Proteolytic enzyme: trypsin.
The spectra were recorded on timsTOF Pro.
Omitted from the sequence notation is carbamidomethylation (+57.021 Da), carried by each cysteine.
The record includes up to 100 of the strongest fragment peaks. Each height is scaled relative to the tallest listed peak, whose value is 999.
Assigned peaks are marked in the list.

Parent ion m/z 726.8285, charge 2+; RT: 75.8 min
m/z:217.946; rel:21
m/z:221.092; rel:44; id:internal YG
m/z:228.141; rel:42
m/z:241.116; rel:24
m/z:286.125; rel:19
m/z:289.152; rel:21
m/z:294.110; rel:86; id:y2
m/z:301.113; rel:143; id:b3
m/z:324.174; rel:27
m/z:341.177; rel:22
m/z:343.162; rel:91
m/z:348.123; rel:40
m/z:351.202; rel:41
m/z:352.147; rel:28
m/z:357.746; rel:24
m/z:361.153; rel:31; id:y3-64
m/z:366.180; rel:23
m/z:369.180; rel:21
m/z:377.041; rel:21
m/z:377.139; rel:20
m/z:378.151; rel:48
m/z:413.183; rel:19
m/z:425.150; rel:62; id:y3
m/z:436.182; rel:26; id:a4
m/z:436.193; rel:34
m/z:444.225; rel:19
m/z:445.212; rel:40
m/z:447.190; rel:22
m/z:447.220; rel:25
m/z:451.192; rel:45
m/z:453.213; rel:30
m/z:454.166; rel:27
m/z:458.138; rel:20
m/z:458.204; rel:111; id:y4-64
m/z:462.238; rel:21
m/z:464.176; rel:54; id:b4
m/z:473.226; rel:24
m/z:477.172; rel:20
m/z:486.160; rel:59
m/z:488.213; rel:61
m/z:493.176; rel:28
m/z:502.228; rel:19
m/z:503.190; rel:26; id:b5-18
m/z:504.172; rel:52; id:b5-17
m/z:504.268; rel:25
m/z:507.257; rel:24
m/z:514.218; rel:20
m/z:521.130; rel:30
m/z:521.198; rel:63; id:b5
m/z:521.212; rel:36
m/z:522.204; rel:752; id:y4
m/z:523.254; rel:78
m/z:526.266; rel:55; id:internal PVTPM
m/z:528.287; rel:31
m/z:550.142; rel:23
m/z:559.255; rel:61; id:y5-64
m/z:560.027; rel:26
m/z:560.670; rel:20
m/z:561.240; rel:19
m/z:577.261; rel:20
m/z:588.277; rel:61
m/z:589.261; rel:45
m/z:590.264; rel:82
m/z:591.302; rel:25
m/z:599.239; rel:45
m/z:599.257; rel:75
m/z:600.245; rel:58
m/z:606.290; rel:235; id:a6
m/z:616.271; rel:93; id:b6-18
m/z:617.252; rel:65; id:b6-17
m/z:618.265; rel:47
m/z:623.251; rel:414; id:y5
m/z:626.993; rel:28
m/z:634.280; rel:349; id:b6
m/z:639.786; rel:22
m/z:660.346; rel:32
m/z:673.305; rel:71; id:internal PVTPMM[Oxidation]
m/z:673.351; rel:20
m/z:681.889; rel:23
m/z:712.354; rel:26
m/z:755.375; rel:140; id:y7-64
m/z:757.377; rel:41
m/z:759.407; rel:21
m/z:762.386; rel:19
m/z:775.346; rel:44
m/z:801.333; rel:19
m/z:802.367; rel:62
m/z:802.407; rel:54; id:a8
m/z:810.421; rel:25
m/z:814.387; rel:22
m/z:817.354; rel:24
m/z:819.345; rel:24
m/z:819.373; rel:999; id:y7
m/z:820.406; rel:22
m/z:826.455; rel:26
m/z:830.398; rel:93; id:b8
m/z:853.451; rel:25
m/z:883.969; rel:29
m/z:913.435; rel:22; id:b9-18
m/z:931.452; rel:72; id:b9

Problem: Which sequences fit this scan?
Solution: GDQYGLPVTPMM[Oxidation]Q - 0.85 or GDQYGLPVTPM[Oxidation]MQ - 0.15

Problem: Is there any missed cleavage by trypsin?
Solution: None present.

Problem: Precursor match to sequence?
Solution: Compared with the calculated m/z (726.8285), the error amounts to 0.0 ppm.

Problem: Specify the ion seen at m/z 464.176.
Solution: The m/z 464.176 peak is b4, meaning the first 4 residues (GDQY), charge 1+.